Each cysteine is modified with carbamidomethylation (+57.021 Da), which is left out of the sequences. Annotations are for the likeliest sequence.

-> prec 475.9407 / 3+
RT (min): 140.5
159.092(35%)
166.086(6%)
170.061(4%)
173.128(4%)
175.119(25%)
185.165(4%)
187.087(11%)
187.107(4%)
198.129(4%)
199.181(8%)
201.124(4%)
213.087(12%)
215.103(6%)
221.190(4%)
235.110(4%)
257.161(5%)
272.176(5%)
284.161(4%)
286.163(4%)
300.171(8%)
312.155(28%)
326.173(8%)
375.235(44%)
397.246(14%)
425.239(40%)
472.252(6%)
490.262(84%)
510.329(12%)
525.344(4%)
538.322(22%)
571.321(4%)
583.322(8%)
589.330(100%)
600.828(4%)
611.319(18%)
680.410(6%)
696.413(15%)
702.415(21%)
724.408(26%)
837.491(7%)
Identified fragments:
| m/z | ion |
|---|---|
| 175.119 | y1+ +R |
| 375.235 | y3+ +TV |
| 490.262 | y4+ +D |
| 589.330 | y5+ +V |
| 702.415 | y6+ +I |
| 326.173 | b3+ +LPD |
| 425.239 | b4+ +V |
| 538.322 | b5+ +I |
| 724.408 | b6+ +W |
| 837.491 | b7+ +I |
| 257.161 | y2-NH3+ |
| 472.252 | y4-H2O+ |
| 571.321 | y5-H2O+ |
| 286.163 | y5-H2O++ |
| 397.246 | a4+ |
| 510.329 | a5+ |
| 696.413 | a6+ |
| 173.128 | internal TV-CO |
| 187.107 | internal DV-CO |
| 201.124 | internal TV |
| 213.087 | internal PD |
| 215.103 | internal DV |
| 272.176 | internal IW-CO |
| 300.171 | internal IW |
| 312.155 | internal PDV |
| 611.319 | internal PDVIW |
| 159.092 | Imm-W |
First choice: LPDVIWIVDTVR
ID confidence: 99%
PTMs: none | Elemental formula: C67H108N16O18 | Monoisotopic mass: 1424.8028 Da | Intensity explained: 89% | Bonds covered: 8 of 11 | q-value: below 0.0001 | From protein: Small ribosomal subunit protein uS2 (rpsB, O67809) | Location: 157-168 | Order not shown by the fragments: L1-D3, T10-V11

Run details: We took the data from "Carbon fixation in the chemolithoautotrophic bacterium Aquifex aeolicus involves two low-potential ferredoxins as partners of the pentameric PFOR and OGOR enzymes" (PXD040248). Species sampled: Aquifex aeolicus. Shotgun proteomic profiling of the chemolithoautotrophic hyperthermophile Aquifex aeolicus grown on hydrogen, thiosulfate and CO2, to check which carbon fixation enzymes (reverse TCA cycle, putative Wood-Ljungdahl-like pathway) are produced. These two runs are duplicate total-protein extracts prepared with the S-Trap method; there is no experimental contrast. Sample conditions: strain: VF5; material: cells; medium: SME mineral medium with thiosulfate under H2/CO2; time: late exponential phase; extract: total protein extract (5% SDS), S-Trap digestion. The peptides come from proteins digested with trypsin. Peptides were fragmented with HCD and the spectra were recorded on Q Exactive.